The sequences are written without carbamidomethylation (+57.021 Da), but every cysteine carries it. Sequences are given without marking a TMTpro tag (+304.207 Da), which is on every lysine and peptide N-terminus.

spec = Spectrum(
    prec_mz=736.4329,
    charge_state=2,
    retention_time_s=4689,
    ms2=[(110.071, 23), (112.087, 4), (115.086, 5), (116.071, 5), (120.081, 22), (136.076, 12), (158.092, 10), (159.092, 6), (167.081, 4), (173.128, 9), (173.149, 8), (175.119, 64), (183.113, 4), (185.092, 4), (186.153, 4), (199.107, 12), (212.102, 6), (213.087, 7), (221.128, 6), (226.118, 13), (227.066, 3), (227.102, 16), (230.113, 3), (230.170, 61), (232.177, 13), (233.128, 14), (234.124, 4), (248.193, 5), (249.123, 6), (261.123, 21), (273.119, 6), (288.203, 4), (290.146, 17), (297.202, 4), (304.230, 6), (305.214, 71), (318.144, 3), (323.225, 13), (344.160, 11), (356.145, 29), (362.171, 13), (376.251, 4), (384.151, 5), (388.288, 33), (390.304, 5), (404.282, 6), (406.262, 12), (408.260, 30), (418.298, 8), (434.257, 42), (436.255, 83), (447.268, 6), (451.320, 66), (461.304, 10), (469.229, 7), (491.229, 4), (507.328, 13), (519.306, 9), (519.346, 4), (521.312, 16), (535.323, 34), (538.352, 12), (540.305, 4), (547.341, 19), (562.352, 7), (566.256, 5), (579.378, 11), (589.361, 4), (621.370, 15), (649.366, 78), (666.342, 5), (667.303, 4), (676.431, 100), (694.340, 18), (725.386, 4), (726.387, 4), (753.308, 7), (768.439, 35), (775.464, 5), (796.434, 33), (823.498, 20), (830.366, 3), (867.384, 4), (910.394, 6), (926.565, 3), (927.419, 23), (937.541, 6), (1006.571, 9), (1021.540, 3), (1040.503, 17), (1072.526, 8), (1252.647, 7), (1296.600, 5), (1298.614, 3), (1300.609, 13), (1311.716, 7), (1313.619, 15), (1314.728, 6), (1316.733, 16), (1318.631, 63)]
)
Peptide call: MVNFPQK (very high)
Modifications: only the fixed ones
Calculated mass: 1470.8514 Da
Precursor mass error: -0.1 ppm
Cleavages seen: 6 of 6
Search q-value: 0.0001
Protein's organism: Mus musculus
Residues the ladder does not order: none
Assignments: 120.081 (Imm-F); 305.214 (whole tag); 408.260 (a1); 436.255 (b1); 451.320 (y1); 507.328 (a2); 535.323 (b2); 562.352 (y2-NH3); 579.378 (y2); 621.370 (a3); 649.366 (b3); 676.431 (y3); 768.439 (a4); 796.434 (b4); 823.498 (y4); 937.541 (y5); 1021.540 (b6)

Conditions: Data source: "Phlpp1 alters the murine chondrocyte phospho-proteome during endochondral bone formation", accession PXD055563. The origin of the sample is Mus musculus. The sample: material: chondrocytes; extract: total protein (unenriched); fraction: 07. Protease: trypsin. Instrument of acquisition: Orbitrap Fusion Lumos.